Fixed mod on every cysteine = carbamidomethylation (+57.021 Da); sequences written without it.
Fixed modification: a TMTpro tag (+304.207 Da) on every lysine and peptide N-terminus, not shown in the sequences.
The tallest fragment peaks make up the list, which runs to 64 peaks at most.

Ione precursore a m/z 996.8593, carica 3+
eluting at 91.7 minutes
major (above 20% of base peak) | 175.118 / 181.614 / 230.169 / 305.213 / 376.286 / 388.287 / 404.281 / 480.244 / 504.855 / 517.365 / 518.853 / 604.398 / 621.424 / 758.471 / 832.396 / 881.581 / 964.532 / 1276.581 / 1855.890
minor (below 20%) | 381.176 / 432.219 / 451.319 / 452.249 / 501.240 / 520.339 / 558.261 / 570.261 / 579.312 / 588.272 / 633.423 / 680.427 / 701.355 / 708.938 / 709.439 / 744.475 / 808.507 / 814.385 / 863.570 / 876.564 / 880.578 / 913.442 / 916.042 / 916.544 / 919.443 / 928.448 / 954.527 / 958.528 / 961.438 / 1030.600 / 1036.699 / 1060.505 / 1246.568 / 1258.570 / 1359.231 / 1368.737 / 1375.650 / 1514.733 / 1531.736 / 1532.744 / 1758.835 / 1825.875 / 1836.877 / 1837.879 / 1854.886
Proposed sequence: VLSKPPEGVVSEVEMLSS(ph)QER (0.95)
Formula: C114[13C]14H217N28[15N]4O44PS; Error: +0.8 ppm; Cleavages seen: 10 of 20; Protein match: A-kinase anchor protein 12 (AKAP12, Q02952); Taxon: Homo sapiens; Residues whose order the peaks leave open: P5-E7, V10-E12, V13-S18, Q19-E20
Peak assignments:
mz,ion
175.118,y(1)
305.213,tag ion
376.286,a(1)
381.176,internal PPEG
404.281,b(1)
432.219,y(3)
480.244,internal PPEGV
501.240,y(4)-H3PO4
517.365,b(2)
518.853,b(4)++
520.339,internal SK
579.312,internal PPEGVV
588.272,y(5)-H3PO4
604.398,b(3)
633.423,internal LSK
680.427,b(7)++
701.355,y(6)-H3PO4
708.938,b(8)++
709.439,b(8)++ isotope
758.471,b(9)++
832.396,y(7)-H3PO4
916.042,b(12)++
916.544,b(12)++ isotope
961.438,y(8)-H3PO4
1036.699,b(4)
1060.505,y(9)-H3PO4
1276.581,y(11)-H3PO4
1375.650,y(12)-H3PO4
1531.736,y(14)-H3PO4
1532.744,y(14)-H3PO4 isotope
1854.886,y(17)-H3PO4
1855.890,y(17)-H3PO4 isotope

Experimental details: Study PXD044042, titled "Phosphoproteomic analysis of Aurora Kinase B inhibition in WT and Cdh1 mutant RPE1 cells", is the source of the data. Species sampled: Homo sapiens. Sample conditions: strain: RPE1; material: cells; tmt mix: wild type and Cdh1 mutant, barasertib and untreated. Peptides were generated by digestion with trypsin. Fragmentation: HCD; instrument: Orbitrap Eclipse.